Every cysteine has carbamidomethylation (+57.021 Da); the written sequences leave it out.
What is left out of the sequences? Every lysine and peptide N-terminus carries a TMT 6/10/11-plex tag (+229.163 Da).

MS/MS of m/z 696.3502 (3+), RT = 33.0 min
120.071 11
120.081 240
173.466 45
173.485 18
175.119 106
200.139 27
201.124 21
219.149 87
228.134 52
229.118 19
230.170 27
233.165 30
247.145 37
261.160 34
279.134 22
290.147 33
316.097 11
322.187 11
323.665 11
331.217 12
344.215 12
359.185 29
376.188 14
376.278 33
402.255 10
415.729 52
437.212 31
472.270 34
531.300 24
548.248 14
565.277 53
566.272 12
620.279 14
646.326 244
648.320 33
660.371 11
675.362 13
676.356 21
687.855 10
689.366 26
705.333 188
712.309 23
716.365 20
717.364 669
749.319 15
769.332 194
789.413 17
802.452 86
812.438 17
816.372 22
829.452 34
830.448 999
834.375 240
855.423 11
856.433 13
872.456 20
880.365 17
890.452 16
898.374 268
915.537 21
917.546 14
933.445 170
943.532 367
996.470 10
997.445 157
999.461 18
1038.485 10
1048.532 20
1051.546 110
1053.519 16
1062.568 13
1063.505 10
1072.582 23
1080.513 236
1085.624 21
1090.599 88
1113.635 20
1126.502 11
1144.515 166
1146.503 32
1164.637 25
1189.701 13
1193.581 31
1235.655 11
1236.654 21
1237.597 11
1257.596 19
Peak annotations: 830.448 = b6; 717.364 = b5; 943.532 = b7; 898.374 = y7; 646.326 = b4; 120.081 = Imm-F; 834.375 = y7-CH4SO; 1080.513 = y9-CH4SO; 769.332 = y6; 705.333 = y6-CH4SO; 933.445 = y8-CH4SO; 1144.515 = y9; 997.445 = y8; 175.119 = y1; 1090.599 = b8; 219.149 = internal FV-CO; 802.452 = a6; 565.277 = y4; 247.145 = internal FV; 261.160 = internal IF; 290.147 = y2; 437.212 = y3; 233.165 = internal IF-CO; 230.170 = cleaved tag; 689.366 = a5; 531.300 = b3; 1072.582 = b8-H2O; 712.309 = y5; 915.537 = a7; 201.124 = internal VE-CO; 1257.596 = y10; 229.118 = internal VE; 880.365 = y7-H2O; 812.438 = b6-H2O; 548.248 = y4-NH3; 376.188 = internal FVE; 331.217 = b1; 1126.502 = y9-H2O; 402.255 = b2
Candidate sequences:
  TAEDALIFVEGM[+15.9949]QFDR (99%)
Mods: oxidation on M12 | Chemical formula: C89[13C]4H144N21[15N]O30S | Calculated monoisotopic mass: 2086.0244 Da | Error: +2.1 ppm | Backbone bonds with an ion: 15 of 15 | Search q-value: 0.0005 | Species: Chlamydomonas reinhardtii

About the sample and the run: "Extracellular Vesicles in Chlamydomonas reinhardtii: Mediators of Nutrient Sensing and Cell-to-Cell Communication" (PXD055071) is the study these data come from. The biological material was derived from Chlamydomonas reinhardtii. The sample: material: extracellular vesicles from culture medium. Digestion: trypsin. Mass spectrometer: Orbitrap Fusion. Fragmentation method: HCD.